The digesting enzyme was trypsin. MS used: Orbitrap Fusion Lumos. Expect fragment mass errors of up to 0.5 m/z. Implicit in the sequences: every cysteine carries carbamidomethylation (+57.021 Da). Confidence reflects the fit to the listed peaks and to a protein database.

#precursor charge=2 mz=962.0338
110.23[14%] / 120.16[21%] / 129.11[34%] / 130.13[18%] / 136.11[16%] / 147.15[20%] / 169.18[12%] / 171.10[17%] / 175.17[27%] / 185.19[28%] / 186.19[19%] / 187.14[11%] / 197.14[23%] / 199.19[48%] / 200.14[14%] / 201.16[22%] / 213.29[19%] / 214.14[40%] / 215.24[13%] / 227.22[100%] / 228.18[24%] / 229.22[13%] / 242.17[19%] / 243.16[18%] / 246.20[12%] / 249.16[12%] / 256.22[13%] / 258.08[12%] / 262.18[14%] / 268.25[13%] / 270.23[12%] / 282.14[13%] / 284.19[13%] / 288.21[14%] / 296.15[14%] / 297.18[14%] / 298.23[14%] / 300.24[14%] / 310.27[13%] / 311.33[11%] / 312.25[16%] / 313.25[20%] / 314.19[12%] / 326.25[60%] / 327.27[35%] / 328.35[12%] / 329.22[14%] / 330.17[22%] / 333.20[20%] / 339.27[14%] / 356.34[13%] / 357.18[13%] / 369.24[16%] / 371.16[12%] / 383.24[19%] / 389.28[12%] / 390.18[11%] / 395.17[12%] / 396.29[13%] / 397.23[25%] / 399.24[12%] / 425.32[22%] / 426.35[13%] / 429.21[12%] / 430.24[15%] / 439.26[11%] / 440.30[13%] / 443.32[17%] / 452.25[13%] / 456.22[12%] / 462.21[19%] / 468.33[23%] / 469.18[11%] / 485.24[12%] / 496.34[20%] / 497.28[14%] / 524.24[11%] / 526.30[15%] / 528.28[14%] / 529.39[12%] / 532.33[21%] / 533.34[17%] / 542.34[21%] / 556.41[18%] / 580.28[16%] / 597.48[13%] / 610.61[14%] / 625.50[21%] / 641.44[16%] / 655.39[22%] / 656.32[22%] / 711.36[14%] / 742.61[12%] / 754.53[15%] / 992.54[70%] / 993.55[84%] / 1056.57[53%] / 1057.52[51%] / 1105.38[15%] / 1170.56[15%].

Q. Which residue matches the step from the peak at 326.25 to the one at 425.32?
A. The interval measures 99.07 and matches valine (V), residue mass 99.07.

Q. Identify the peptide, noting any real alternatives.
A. LIVVAEELPALNEPLM[+15.9949]R [near certain]

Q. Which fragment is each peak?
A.
- 175.17: y1
- 199.19: a2
- 227.22: b2
- 326.25: b3
- 425.32: b4
- 468.33: a5
- 496.34: b5
- 532.33: y4
- 625.50: b6
- 754.53: b7
- 1056.57: y9

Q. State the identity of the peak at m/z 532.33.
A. That peak, m/z 532.33, is y4: the last 4 residues (PLMR), charge 1+.

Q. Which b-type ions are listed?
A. b2, b3, b4, b5, b6 and b7.

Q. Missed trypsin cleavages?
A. No missed sites.